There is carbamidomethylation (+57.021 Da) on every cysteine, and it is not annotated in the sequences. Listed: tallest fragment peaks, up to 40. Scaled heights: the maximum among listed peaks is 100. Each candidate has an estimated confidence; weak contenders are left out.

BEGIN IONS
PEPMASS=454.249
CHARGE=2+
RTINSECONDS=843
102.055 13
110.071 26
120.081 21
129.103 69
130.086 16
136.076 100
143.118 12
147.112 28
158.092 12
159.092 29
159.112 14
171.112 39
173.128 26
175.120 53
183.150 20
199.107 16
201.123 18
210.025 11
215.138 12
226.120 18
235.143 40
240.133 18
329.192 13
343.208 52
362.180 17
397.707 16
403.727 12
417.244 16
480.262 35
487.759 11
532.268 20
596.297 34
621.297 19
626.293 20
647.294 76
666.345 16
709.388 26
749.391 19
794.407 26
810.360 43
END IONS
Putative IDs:
* TPIAGYASK (firm, 99%)
PTMs: none; Elemental formula: C41H66N10O13; Share of listed intensity explained: 31%; Observed mass: 906.483 Da; Order taken from the database: A4-S8
Interpreted peaks: 147.112 [y1]; 596.297 [y6]; 709.388 [y7]; 403.727 [y8++]; 199.107 [b2]; 129.103 [y1-H2O]; 130.086 [y1-NH3]; 171.112 [a2]; 136.076 [imm. Y]

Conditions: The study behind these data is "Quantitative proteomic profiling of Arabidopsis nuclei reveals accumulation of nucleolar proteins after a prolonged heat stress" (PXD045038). Organism: Arabidopsis thaliana. Recorded for this sample: strain: Col-0; material: seedling nuclei; time: 15-day-old seedlings; medium: MS medium with 1% sucrose; extract: nuclear protein extract. Peptides were generated by digestion with trypsin. For these measurements the instrument was Q Exactive Plus.